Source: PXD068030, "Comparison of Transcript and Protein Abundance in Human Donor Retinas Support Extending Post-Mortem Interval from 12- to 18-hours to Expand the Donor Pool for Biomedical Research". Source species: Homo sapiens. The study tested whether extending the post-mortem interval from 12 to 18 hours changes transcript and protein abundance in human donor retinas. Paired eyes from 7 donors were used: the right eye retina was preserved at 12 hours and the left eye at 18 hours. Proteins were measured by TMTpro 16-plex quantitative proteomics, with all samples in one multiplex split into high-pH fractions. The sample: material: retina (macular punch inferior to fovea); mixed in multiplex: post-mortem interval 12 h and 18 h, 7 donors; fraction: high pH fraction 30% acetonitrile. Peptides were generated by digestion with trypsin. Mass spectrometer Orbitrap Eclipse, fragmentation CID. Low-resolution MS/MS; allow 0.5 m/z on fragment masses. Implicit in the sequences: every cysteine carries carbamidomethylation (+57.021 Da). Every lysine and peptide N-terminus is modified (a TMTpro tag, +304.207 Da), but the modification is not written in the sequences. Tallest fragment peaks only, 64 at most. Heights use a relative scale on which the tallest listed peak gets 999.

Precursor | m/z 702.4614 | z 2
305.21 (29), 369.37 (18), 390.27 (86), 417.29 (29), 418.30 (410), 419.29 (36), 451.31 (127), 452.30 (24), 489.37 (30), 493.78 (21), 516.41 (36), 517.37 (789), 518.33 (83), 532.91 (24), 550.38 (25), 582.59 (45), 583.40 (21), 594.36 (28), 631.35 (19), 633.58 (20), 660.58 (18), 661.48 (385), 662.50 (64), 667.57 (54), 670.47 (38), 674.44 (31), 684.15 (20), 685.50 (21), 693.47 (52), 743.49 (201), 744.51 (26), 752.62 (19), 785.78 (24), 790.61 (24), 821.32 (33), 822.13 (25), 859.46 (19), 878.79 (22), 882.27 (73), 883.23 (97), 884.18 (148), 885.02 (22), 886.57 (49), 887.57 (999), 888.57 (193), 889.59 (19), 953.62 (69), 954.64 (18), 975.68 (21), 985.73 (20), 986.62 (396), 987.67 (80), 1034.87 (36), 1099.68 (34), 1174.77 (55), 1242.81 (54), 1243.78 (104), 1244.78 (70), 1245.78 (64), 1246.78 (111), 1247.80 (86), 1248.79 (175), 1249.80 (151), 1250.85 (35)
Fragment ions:
- 451.31: y1
- 661.48: y3
- 790.61: y4
- 887.57: y5
- 986.62: y6
- 493.78: y6++
- 418.30: b1
- 517.37: b2
- 743.49: b4
- 953.62: b6
- 390.27: a1
- 489.37: a2
- 693.47: p-H2O++
- 419.29: b1 iso1
- 452.30: y1 iso1
- 518.33: b2 iso1
- 662.50: y3 iso1
- 744.51: b4 iso1
- 888.57: y5 iso1
- 954.64: b6 iso1
- 987.67: y6 iso1
First choice: IVPEPLK
Chance of being right: 95%
Other contenders: none
Modifications: only the fixed ones
Elemental formula: C54[13C]14H116N10[15N]4O16
Monoisotopic mass: 1402.9045 Da
Precursor error: +2.7 ppm
Share of listed intensity explained: 67%
Bond coverage: 5 of 6
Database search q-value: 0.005
Protein: Microtubule-associated protein 6 (MAP6, Q96JE9)
Organism: Homo sapiens